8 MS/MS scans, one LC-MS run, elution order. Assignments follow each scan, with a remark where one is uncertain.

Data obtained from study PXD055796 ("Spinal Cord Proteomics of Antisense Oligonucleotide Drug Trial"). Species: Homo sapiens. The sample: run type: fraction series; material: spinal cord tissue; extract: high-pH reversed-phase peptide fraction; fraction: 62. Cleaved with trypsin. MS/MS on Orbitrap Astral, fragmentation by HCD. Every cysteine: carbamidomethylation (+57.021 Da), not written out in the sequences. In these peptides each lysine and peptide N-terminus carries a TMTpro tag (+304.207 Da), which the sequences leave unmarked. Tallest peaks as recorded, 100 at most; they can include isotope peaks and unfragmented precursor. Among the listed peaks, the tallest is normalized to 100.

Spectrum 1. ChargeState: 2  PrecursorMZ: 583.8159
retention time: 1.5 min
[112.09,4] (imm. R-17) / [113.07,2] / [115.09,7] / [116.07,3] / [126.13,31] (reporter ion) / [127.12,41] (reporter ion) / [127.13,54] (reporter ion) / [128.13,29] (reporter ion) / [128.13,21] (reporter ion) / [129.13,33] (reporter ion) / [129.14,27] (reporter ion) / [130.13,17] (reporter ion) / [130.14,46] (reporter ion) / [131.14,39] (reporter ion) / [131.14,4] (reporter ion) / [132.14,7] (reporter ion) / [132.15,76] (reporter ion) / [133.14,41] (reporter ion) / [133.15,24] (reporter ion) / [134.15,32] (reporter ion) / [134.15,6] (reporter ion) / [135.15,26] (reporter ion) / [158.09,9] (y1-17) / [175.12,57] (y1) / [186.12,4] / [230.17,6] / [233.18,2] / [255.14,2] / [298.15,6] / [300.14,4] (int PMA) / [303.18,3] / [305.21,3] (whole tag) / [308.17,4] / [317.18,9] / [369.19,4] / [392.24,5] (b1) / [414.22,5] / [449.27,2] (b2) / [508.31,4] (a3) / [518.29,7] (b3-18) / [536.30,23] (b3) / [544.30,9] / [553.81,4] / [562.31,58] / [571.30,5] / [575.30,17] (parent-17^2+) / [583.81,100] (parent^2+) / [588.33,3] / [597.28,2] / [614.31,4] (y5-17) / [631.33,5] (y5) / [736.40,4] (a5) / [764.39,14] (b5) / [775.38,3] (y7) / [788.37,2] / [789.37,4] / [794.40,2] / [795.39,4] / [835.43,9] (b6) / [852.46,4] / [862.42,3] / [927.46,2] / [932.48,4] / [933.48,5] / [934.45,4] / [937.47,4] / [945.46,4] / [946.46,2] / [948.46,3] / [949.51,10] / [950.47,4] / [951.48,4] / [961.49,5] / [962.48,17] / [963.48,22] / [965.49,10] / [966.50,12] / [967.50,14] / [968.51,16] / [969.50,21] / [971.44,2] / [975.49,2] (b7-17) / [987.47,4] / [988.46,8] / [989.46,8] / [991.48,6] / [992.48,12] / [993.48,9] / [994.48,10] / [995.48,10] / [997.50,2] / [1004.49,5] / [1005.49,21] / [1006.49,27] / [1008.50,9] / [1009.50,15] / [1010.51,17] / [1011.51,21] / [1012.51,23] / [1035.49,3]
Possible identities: {"SGSPMAR[+0.9840]R": 0.90}
Modifications: citrullination on R7 | Chemical formula: C41[13C]7H84N14[15N]2O15S | Calculated mass: 1165.6198 Da | Error: -2.2 ppm | Protein: Myelin basic protein (MBP, P02686)

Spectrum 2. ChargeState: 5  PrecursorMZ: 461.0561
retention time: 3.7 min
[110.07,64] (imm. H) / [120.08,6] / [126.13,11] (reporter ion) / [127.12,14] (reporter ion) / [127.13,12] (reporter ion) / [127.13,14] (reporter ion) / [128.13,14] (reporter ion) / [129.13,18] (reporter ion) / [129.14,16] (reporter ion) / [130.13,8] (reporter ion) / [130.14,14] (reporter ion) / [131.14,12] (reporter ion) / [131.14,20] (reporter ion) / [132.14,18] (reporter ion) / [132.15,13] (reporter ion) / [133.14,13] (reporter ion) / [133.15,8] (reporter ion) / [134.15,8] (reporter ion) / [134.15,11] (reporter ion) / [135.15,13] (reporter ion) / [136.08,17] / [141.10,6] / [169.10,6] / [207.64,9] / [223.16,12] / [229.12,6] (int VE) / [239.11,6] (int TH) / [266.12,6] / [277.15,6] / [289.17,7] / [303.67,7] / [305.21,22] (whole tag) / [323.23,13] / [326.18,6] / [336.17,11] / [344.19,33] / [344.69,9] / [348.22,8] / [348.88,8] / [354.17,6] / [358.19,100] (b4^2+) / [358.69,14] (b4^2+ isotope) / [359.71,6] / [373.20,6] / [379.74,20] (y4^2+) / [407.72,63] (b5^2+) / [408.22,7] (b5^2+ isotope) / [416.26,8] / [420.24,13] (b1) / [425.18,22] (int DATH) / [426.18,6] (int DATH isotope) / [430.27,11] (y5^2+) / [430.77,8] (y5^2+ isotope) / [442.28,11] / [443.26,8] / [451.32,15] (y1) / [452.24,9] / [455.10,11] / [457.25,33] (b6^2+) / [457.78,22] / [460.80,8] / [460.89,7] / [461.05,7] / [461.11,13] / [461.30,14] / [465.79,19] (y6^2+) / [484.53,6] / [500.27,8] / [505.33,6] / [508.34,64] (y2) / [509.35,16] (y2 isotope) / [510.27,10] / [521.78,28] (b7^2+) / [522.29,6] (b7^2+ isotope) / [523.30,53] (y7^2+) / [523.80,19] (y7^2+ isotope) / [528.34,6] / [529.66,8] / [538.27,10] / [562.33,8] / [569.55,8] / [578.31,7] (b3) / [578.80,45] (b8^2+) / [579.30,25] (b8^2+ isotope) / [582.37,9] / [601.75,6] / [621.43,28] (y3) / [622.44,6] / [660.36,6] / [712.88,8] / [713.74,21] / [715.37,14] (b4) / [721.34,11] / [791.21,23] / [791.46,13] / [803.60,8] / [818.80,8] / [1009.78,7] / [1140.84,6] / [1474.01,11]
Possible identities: {"DGTHVVENVDATHIGK at M+1": 0.99}
Modifications: only the fixed ones | Chemical formula: C87[13C]14H164N24[15N]4O32 | Calculated mass: 2299.2418 Da | Protein: Coagulation factor XIII A chain (F13A1, P00488)

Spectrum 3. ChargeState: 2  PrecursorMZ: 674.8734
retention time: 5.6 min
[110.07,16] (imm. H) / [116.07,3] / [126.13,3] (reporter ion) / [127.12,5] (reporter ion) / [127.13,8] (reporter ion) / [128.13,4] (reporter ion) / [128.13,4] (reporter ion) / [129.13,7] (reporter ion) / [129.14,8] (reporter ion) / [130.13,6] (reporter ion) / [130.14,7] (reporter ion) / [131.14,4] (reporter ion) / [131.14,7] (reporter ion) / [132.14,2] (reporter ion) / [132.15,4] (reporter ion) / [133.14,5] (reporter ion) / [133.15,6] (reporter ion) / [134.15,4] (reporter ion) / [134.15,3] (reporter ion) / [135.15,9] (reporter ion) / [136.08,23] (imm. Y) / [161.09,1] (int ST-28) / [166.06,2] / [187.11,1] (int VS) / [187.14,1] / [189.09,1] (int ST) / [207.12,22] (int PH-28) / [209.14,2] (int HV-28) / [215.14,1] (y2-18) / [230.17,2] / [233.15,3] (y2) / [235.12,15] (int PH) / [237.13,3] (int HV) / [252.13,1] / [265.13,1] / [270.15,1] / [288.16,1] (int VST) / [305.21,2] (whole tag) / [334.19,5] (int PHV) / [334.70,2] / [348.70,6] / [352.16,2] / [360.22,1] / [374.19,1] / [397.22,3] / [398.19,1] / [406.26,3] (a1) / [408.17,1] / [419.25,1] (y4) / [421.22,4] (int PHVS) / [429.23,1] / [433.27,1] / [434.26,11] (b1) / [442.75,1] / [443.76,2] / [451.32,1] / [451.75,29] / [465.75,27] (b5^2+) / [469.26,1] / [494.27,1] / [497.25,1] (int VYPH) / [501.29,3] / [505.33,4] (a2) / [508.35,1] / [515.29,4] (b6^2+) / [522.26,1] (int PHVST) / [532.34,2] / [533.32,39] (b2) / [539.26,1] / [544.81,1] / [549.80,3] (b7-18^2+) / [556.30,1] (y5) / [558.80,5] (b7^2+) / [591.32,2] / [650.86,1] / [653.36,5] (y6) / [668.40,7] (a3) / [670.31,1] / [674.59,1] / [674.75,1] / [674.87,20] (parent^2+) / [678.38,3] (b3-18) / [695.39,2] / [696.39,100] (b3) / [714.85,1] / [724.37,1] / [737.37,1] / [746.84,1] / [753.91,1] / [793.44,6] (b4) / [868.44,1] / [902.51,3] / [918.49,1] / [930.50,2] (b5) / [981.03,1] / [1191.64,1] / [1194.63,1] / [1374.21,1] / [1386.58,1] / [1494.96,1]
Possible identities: {"EVYPHVSTI": 0.99}
Modifications: only the fixed ones | Chemical formula: C56[13C]7H98N12[15N]2O18 | Calculated mass: 1347.7359 Da | Error: -2.7 ppm | Protein: Cullin-associated NEDD8-dissociated protein 1 (CAND1, Q86VP6)

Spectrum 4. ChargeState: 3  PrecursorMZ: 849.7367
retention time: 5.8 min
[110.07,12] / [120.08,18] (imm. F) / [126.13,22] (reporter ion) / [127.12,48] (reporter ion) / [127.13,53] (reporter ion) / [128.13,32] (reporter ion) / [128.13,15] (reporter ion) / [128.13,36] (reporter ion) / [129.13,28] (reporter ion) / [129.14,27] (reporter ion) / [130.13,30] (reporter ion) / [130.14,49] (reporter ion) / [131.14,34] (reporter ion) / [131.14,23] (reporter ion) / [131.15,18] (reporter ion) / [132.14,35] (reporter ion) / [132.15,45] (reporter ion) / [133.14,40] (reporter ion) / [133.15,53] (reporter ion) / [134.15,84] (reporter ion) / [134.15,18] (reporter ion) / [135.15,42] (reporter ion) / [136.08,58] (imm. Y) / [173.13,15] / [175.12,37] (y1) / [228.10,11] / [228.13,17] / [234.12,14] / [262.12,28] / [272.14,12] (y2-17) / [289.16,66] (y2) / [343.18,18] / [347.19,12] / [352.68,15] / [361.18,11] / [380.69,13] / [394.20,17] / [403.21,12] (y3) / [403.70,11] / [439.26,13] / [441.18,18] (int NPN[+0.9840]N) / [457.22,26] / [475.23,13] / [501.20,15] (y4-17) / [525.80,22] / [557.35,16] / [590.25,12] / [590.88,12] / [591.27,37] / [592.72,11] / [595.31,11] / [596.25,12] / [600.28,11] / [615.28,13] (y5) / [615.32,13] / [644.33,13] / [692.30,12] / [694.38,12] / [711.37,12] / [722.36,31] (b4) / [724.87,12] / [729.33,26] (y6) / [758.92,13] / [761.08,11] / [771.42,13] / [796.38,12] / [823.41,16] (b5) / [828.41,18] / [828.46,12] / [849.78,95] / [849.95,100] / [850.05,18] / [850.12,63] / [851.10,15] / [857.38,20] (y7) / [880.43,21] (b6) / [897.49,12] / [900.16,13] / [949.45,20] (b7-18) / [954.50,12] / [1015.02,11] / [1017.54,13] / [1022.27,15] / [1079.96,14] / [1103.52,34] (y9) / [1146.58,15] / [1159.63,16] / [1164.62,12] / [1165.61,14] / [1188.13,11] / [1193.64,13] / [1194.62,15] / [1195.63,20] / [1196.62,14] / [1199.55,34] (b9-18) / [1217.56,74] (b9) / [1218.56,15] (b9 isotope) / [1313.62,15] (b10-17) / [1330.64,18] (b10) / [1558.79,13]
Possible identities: {"QDSSTGSYSINFVQNPN[+0.9840]NNR": 0.60, "QDSSTGSYSINFVQNPNN[+0.9840]NR": 0.40}
The peaks do not settle the modification site.
Protein: Tetratricopeptide repeat protein 1 (TTC1, Q99614)

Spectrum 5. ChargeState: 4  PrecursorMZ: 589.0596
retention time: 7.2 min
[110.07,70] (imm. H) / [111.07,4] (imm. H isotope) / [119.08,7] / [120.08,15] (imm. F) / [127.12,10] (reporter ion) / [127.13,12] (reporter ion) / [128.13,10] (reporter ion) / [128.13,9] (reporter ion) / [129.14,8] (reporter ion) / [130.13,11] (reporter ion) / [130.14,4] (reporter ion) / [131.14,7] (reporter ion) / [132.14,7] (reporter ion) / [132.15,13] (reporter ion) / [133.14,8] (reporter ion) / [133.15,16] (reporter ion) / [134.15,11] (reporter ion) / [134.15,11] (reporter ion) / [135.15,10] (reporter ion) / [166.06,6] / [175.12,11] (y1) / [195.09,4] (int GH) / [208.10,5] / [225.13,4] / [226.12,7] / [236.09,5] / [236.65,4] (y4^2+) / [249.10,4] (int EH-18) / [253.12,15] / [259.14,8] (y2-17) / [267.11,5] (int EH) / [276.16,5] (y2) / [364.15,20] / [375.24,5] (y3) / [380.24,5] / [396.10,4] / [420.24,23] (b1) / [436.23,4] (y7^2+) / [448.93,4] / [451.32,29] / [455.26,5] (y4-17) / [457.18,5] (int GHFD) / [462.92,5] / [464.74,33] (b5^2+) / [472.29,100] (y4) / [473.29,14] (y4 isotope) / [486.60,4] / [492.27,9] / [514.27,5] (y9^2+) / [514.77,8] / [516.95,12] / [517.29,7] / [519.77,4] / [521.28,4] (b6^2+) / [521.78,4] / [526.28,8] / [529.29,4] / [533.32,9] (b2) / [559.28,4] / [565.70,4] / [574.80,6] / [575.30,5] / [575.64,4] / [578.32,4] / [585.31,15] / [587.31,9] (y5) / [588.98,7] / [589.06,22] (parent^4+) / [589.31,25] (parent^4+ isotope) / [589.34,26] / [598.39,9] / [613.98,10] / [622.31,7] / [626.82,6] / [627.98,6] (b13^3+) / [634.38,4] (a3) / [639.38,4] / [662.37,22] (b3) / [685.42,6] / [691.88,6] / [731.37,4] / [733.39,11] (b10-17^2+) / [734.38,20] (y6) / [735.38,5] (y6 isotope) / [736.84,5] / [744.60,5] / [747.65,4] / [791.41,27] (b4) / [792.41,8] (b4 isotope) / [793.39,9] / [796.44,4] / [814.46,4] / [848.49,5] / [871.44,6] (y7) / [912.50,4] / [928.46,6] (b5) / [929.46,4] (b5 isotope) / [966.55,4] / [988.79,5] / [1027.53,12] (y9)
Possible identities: {"DIEEHLQ[+0.9840]RVGHFDPVTR": 0.80, "DIEEHLQRVGHFDPVTR at M+1": 0.10}
The extra dalton could be deamidation or an isotope peak.
Protein: E3 ubiquitin-protein ligase CHIP (STUB1, Q9UNE7)

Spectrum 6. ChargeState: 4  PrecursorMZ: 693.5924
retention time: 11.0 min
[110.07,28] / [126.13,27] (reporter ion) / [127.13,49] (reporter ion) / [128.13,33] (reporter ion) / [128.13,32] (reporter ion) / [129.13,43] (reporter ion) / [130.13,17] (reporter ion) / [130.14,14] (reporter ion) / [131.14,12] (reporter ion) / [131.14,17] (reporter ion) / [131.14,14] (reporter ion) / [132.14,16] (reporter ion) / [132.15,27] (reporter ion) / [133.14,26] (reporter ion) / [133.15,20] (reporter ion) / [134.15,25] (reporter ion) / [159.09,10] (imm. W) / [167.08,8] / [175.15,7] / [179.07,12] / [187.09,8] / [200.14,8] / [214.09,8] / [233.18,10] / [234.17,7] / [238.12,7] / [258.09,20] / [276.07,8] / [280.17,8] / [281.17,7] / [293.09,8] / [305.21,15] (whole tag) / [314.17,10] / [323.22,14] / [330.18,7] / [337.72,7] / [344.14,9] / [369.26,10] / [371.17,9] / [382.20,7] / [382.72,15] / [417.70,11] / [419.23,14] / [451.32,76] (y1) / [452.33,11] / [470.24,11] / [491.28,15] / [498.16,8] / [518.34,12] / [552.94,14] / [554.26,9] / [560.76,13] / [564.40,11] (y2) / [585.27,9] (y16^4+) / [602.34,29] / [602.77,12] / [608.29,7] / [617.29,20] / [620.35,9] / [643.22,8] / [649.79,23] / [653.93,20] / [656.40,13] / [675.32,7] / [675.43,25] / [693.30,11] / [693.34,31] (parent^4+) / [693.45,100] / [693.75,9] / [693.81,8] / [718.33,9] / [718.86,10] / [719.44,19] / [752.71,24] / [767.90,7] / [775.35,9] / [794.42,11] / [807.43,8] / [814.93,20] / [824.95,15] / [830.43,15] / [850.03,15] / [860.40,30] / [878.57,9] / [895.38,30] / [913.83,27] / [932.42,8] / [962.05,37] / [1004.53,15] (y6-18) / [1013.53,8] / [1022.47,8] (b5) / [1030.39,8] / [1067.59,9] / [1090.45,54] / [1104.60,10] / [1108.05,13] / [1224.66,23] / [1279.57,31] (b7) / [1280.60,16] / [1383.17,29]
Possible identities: {"QWQCDQEPCLVDPDMIK at M+1": 0.75}

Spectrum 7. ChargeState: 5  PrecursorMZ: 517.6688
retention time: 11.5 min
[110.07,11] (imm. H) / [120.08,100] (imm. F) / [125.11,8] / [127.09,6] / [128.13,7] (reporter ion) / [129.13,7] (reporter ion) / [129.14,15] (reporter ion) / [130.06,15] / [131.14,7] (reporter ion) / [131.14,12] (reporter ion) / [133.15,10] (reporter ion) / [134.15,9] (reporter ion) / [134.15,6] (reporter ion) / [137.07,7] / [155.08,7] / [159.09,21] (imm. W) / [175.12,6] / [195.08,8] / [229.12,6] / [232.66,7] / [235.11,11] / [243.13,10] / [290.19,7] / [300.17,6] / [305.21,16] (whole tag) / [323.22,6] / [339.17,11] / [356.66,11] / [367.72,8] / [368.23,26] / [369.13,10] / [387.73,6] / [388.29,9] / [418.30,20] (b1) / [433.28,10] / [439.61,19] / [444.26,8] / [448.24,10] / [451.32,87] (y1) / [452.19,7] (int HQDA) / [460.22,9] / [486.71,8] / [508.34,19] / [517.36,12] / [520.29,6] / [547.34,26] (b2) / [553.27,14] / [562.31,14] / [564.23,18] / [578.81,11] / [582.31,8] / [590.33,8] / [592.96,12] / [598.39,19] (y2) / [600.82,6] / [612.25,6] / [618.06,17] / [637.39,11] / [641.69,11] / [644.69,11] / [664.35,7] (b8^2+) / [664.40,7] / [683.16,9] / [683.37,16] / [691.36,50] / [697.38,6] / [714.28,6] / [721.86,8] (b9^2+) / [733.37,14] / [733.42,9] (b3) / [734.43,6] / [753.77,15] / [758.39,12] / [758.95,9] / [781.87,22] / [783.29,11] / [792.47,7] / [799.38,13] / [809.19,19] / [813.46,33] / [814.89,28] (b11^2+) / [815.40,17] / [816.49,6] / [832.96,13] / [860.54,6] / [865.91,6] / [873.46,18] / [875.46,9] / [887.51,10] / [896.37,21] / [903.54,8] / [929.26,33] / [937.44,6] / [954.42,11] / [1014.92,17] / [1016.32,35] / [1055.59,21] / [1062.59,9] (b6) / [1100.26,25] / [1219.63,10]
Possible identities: {"IEWLESHQDADIEDFK at M+1": 0.99}
Modifications: only the fixed ones | Chemical formula: C104[13C]14H177N23[15N]4O37 | Calculated mass: 2582.3150 Da | Protein: Endoplasmic reticulum chaperone BiP (HSPA5, P11021)

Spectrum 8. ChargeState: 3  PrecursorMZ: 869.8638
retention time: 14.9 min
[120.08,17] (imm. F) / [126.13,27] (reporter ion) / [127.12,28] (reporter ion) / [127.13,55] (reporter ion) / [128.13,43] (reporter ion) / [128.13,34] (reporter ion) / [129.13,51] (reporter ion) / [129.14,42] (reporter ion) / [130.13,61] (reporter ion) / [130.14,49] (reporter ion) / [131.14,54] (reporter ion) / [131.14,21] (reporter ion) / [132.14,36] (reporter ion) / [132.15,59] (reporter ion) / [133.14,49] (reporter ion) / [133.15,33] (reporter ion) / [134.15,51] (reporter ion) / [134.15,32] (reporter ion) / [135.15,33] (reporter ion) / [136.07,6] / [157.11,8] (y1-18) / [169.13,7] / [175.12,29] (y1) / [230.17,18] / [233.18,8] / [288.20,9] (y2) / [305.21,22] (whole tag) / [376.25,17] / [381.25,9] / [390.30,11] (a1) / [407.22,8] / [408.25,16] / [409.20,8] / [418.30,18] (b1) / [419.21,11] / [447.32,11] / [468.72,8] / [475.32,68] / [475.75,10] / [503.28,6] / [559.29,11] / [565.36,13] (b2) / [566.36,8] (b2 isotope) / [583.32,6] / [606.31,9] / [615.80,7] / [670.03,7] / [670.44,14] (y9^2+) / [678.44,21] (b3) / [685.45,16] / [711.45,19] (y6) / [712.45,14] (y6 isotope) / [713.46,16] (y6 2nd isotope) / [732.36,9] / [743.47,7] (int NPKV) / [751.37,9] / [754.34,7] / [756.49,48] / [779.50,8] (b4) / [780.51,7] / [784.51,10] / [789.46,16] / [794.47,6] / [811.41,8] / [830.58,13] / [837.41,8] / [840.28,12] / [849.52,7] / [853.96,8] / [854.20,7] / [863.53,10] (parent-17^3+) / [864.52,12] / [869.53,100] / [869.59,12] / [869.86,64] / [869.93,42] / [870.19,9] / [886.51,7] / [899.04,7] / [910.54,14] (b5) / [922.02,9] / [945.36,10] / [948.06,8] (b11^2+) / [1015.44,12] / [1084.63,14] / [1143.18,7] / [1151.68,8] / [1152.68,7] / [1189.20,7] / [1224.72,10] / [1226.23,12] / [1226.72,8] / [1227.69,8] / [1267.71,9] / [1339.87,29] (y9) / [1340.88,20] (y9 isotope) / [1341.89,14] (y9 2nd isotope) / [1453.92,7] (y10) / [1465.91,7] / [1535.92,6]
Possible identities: {"LFLTMEINPKVPVNLLR at M+2": 0.99}
Modifications: only the fixed ones | Chemical formula: C109[13C]14H207N25[15N]4O29S | Calculated mass: 2604.5686 Da | Protein: Cytoplasmic dynein 1 heavy chain 1 (DYNC1H1, Q14204)